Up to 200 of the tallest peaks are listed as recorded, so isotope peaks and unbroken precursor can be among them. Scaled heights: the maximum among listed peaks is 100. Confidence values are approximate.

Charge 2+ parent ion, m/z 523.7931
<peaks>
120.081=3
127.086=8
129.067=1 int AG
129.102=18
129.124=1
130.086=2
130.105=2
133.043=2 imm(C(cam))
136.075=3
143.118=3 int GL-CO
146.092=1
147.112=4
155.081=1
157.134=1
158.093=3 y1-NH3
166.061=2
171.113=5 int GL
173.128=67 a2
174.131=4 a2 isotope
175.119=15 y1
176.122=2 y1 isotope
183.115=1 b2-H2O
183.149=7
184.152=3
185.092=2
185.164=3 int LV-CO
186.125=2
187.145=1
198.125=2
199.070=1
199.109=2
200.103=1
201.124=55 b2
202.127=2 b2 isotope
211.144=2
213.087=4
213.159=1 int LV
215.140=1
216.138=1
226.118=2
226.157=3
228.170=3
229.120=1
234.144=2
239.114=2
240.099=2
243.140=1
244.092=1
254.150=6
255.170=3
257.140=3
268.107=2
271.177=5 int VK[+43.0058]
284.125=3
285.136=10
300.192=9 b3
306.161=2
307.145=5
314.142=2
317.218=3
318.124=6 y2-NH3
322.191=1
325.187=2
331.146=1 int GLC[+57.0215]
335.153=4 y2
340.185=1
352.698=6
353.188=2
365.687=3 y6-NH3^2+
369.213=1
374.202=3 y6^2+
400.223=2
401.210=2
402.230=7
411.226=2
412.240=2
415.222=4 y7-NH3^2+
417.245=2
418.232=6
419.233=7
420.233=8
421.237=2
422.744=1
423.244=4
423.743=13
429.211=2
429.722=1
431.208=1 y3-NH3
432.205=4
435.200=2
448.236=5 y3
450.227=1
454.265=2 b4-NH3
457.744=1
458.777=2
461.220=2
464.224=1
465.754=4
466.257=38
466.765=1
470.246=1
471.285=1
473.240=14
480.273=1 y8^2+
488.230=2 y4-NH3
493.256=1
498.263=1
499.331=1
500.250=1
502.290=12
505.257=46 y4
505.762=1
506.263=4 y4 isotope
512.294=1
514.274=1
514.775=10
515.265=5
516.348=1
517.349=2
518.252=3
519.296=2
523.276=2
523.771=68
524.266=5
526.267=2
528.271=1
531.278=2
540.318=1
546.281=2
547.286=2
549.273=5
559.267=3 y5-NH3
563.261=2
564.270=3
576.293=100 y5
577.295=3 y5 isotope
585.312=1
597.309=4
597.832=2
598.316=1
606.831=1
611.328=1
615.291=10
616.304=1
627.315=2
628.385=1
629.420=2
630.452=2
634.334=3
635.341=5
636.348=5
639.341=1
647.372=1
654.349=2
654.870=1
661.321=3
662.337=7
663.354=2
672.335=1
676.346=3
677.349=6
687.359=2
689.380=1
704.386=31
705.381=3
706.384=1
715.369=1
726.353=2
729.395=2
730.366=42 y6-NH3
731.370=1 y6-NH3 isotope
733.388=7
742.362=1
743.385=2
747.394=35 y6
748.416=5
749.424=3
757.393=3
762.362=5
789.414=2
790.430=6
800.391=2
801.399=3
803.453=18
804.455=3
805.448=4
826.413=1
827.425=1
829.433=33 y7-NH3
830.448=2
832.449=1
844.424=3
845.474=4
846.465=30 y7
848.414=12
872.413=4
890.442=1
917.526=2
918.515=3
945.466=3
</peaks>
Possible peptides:
* SLVK[+43.0058]AGLC[+57.0215]R, good
Modifications: carbamylation on K4 and carbamidomethylation on C8
Theoretical neutral mass: 1045.5702 Da
Bonds covered: 8 of 8
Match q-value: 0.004
Protein match: S-adenosylmethionine synthase isoform type-1 (Mat1a, Q91X83)
Location: 305-313
Taxon: Mus musculus
Order not fixed by the main ion series: none

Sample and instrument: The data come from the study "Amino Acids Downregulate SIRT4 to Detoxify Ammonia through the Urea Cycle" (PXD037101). The sample under study is from Mus musculus. The protease here was trypsin. Peptides were fragmented with HCD and the spectra were recorded on Orbitrap Fusion Lumos.